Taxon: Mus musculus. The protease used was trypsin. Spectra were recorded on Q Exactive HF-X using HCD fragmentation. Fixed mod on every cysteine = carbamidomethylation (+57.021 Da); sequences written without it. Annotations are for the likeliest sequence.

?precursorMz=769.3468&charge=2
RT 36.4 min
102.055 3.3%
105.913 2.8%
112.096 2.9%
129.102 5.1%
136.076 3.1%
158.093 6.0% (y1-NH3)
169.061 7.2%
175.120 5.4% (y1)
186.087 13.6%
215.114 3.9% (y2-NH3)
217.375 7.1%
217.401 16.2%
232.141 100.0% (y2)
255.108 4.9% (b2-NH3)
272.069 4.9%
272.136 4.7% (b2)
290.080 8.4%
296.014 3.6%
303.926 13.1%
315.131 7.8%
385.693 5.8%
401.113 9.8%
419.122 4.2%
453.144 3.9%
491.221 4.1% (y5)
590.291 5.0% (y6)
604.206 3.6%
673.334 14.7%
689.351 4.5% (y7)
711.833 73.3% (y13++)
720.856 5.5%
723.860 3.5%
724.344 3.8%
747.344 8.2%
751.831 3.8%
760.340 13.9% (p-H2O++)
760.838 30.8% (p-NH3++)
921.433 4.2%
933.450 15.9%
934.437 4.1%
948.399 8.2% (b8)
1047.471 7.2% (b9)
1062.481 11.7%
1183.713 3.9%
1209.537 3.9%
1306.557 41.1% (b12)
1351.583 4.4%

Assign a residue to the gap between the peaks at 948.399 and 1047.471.
The gap is 99.072, which matches valine (V), residue mass 99.068.

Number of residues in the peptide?
It contains 14 residues.

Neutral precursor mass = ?
That works out to 1536.679 Da: (m/z − 1.00728) × 2.

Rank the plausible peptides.
1. DRQGCTMVVGSDGR (0.99)
Another precursor seems to contribute: GQECEYPPTQDGR (2+, m/z 768.82): 186.09: b2, 315.13: b3, 604.21: b5, 933.45: y8, 1062.48: y9